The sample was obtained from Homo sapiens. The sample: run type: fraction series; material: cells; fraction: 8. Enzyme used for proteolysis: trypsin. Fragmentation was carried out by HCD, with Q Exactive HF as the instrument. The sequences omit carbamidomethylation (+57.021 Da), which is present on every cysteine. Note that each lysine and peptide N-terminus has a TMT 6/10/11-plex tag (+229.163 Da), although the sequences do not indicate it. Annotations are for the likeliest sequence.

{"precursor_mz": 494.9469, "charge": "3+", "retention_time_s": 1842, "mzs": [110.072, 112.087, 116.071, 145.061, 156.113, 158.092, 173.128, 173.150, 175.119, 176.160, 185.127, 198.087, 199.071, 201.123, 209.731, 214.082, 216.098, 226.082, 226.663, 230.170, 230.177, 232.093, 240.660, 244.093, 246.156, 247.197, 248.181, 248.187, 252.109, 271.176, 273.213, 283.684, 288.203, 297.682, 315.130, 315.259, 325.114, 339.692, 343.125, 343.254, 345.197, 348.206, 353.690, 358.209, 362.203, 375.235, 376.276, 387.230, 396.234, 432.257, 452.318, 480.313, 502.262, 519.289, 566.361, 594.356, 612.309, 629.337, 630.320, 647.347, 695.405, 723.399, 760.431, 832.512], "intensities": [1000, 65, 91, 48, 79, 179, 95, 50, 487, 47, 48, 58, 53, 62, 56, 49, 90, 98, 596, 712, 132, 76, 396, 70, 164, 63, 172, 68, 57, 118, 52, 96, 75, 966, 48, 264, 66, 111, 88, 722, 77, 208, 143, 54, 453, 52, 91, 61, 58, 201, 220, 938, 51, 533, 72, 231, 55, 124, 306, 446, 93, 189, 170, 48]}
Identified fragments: H immonium 110.07, R-NH3 immonium 112.09, SG internal 145.06, y1-NH3 158.09, SL-CO internal 173.13, y1 175.12, QS-H2O internal 198.09, SL internal 201.12, SGS-H2O internal 214.08, QS internal 216.10, NE-H2O internal 226.08, intact tag 230.17, SGS internal 232.09, b2(2+) 240.66, NE internal 244.09, HN internal 252.11, y2-NH3 271.18, y2 288.20, b3(2+) 297.68, a1 315.26, b1 343.25, b4-NH3(2+) 353.69, y3-NH3 358.21, b4(2+) 362.20, y3 375.24, y4 432.26, a2 452.32, b2 480.31, y9(2+) 502.26, y5 519.29, a3 566.36, b3 594.36, y6-H2O 629.34, y6-NH3 630.32, y6 647.35, a4 695.41, b4 723.40, y7 760.43
Assignment: LHNELQSGSLR (near certain, 99%)
Modified residues: only the fixed ones
Monoisotopic mass: 1481.8153 Da
Mass error: +2.4 ppm
Backbone bonds with an ion: 10 of 10
Source protein: RRP12-like protein (RRP12, Q5JTH9)
Location: 58-68
Measured neutral mass: 1481.819 Da